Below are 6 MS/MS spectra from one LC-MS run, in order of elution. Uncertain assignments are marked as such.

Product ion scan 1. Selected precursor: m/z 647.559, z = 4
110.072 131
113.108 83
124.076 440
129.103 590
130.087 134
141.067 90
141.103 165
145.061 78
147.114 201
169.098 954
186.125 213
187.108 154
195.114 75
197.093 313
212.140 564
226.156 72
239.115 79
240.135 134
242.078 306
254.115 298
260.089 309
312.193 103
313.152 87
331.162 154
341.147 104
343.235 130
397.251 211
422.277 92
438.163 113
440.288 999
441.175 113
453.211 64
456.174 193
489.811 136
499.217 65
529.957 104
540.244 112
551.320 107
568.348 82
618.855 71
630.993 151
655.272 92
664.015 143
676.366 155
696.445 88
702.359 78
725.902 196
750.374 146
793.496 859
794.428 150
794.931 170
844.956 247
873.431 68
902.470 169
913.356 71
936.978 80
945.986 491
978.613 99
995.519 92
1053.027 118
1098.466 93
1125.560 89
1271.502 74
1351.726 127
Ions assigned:
147.114: y1 +K
343.235: y3 +PV
440.288: y4 +P
568.348: y5 +Q
696.445: y6 +K
793.496: y7 +P
397.251: y7²⁺
978.613: y9 +GK
489.811: y9²⁺
618.855: y11²⁺ +EE
1351.726: y12 +D
676.366: y12²⁺
725.902: y13²⁺ +V
794.428: y14²⁺ +H
529.957: y14³⁺
844.956: y15²⁺ +T
902.470: y16²⁺ +D
945.986: y17²⁺ +S
630.993: y17³⁺
995.519: y18²⁺ +V
664.015: y18³⁺
1053.027: y19²⁺ +D
702.359: y19³⁺
750.374: y21³⁺ +GS
129.103: y1-H2O
130.087: y1-NH3
422.277: y4-H2O
551.320: y5-NH3
936.978: y17-H2O²⁺
141.067: b2-H3PO4
240.135: b3-H3PO4
499.217: b6-H3PO4
145.061: GS internal
169.098: VS-H2O internal
186.125: GK internal
187.108: VS internal
195.114: PP internal
226.156: KP internal
239.115: TH internal
242.078: GSD-H2O internal
260.089: GSD internal
441.175: SDTH internal
453.211: DTHV internal
110.072: imm. H
794.931: y14²⁺ isotope
Candidate sequences:
1) AS(ph)VGSDVSDTHVDEEGKPKQPPVK selected as M+1 90%
2) ASVGS(ph)DVSDTHVDEEGKPKQPPVK selected as M+1 10%
Positional isomers that this scan does not fully resolve.

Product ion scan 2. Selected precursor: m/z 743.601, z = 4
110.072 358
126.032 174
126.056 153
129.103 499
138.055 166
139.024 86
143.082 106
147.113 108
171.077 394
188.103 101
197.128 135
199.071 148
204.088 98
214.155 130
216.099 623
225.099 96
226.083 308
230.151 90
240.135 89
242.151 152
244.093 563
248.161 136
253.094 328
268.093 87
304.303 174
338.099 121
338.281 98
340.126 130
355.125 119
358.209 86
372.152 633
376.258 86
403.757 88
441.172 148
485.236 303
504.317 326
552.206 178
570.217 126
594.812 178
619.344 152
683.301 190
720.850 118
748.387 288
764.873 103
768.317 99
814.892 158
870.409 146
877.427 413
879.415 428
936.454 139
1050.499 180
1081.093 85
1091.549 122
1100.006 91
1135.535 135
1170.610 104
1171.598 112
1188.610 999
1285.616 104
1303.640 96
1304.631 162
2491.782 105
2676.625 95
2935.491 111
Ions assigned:
147.113: y1 +K
248.161: y2 +T
376.258: y3 +K
504.317: y4 +Q
619.344: y5 +D
748.387: y6 +E
877.427: y7 +E
1091.549: y9 +TL
1188.610: y10 +P
594.812: y10²⁺
1303.640: y11 +D
720.850: y12²⁺ +H
814.892: y14²⁺ +TS
879.415: y15²⁺ +E
1135.535: y20²⁺
244.093: b2 +NE
372.152: b3 +Q
485.236: b4 +L
129.103: y1-H2O
230.151: y2-H2O
1170.610: y10-H2O
1171.598: y10-NH3
1285.616: y11-H2O
870.409: y15-H2O²⁺
226.083: b2-H2O
355.125: b3-NH3
683.301: b6-NH3
216.099: a2
214.155: QL-CO internal
225.099: SH internal
242.151: QL internal
253.094: HD internal
340.126: SHD internal
358.209: QKT internal
441.172: TSHD internal
110.072: imm. H
Candidate sequences:
1) NEQLNTGNNNLETSHDPTLEEDQKTK selected as M+2 95%

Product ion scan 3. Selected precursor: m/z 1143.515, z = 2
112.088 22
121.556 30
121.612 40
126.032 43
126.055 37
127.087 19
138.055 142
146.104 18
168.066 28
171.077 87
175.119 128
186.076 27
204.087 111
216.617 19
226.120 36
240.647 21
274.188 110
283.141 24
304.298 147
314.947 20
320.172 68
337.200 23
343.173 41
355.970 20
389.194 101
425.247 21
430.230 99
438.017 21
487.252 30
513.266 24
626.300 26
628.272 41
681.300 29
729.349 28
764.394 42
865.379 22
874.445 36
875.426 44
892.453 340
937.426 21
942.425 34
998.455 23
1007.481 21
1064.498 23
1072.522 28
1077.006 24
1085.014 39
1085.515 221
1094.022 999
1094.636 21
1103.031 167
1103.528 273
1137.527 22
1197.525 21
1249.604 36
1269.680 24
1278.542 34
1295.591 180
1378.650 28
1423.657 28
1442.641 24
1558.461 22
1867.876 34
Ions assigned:
175.119: y1 +R
274.188: y2 +V
764.394: y6
892.453: y7 +Q
1007.481: y8 +D
1249.604: y10 +IE
1378.650: y11 +E
320.172: b2 +RY
1278.542: b9
487.252: y4-NH3
874.445: y7-H2O
875.426: y7-NH3
1867.876: y15-H3PO4
389.194: b3-H3PO4
681.300: b5-H3PO4
1295.591: b10-H3PO4
1423.657: b11-H3PO4
1094.022: precursor-H3PO4²⁺
226.120: QP internal
112.088: imm. R-NH3
Candidate sequences:
1) RYS(ph)YEKEIEDQPYTEVR selected as M+1 99%

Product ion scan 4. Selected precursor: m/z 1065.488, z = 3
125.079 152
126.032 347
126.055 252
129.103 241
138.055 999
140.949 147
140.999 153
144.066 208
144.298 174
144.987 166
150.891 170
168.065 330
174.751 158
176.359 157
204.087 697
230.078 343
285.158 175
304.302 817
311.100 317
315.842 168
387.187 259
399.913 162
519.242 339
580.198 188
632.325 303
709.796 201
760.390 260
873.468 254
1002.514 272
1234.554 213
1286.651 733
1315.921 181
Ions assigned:
519.242: y4
632.325: y5 +L
760.390: y6 +Q
873.468: y7 +I
1002.514: y8 +E
1286.651: y11 +GNI
230.078: b2 +DN
129.103: y1-H2O
387.187: y3-NH3
285.158: NLG internal
Candidate sequences:
1) DNEQMKDDLDNM(ox)QSNLGNIEIQLDQEK selected as M+1 45%
2) DNEQM(ox)KDDLDNMQSNLGNIEIQLDQEK selected as M+1 40%
Positional isomers that this scan does not fully resolve.

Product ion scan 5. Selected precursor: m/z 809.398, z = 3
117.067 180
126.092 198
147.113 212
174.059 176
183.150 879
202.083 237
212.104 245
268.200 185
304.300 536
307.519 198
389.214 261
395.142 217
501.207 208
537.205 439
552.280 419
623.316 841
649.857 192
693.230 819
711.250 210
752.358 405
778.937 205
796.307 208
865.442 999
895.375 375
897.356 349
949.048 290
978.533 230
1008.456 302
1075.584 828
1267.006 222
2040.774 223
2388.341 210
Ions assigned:
147.113: y1 +K
389.214: y4 +GNA
552.280: y5 +Y
623.316: y6 +A
752.358: y7 +E
865.442: y8 +L
978.533: y9 +I
1075.584: y10 +P
202.083: b3 +SGG
796.307: b8
895.375: b9 +V
1008.456: b10 +I
117.067: a2
212.104: NP internal
Candidate sequences:
1) SGGSLEDQVIQTNPILEAYGNAK with a sodium ion in place of a proton (+21.982 Da) (unlocalised) 90%

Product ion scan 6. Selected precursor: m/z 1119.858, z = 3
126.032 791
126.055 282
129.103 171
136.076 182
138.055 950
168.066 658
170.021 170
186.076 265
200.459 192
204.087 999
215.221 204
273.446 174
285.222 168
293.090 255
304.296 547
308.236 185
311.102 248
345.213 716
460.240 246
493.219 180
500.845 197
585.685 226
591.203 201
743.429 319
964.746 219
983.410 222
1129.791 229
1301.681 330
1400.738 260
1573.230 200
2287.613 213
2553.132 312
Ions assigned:
345.213: y3 +PTK
460.240: y4 +D
743.429: y7 +GII
1301.681: y12
1400.738: y13 +V
129.103: y1-H2O
136.076: imm. Y
Candidate sequences:
1) VLQQEGNM(ox)GYDAQNDNYVDMIQAGIIDPTK selected as M+1 55%

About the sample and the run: Source species: Exaiptasia diaphana. Sample conditions: material: whole anemones; extract: TiO2 phosphopeptide enrichment after high pH fractionation. The sample was digested using trypsin. Fragmentation was done with HCD.